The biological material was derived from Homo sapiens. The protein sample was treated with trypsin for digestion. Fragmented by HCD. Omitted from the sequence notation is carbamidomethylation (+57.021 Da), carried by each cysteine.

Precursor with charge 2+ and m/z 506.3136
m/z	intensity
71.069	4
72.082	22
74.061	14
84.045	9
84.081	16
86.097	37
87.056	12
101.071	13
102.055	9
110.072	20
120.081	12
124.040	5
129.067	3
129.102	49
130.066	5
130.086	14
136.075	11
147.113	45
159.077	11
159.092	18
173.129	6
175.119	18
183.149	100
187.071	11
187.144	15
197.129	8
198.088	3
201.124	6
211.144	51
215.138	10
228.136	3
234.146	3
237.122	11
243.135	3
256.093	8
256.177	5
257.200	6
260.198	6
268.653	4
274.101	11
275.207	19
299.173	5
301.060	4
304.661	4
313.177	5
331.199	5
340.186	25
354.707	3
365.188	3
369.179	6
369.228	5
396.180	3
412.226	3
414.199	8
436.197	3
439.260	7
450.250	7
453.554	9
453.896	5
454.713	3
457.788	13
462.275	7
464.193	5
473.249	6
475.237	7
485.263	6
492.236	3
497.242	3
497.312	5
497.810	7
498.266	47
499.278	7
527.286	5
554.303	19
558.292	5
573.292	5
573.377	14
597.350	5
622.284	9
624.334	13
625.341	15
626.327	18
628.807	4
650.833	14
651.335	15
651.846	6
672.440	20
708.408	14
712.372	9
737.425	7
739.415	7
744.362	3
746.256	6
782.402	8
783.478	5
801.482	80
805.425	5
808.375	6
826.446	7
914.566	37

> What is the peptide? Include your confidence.
1. PLEVNAIKK: very high

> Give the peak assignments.
a2 at 183.149, y7 at 801.482, b2 at 211.144, y1-H2O at 129.102, y1 at 147.113, y8 at 914.566, imm(L/I) at 86.097, b3 at 340.186, imm(V) at 72.082, y6 at 672.440, y2 at 275.207, imm(K-NH3) at 84.081, y5 at 573.377, y1-NH3 at 130.086, b6 at 624.334, y8++ at 457.788, imm(N) at 87.056, int(LE-CO) at 215.138, imm(E) at 102.055, imm(E-H2O) at 84.045, int(EVNA) at 414.199, b4 at 439.260, b7 at 737.425, y7-H2O at 783.478, int(NAI) at 299.173, prec-H2O++ at 497.312, int(LE) at 243.135

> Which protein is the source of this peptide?
U4/U6.U5 tri-snRNP-associated protein 1 (SART1, O43290), residues 134 to 142.

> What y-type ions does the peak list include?
y1, y2, y5, y6, y7 and y8.

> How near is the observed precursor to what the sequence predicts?
The m/z should be 506.3135 in theory, so the error is +0.2 ppm.

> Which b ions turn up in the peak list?
b2, b3, b4, b6 and b7.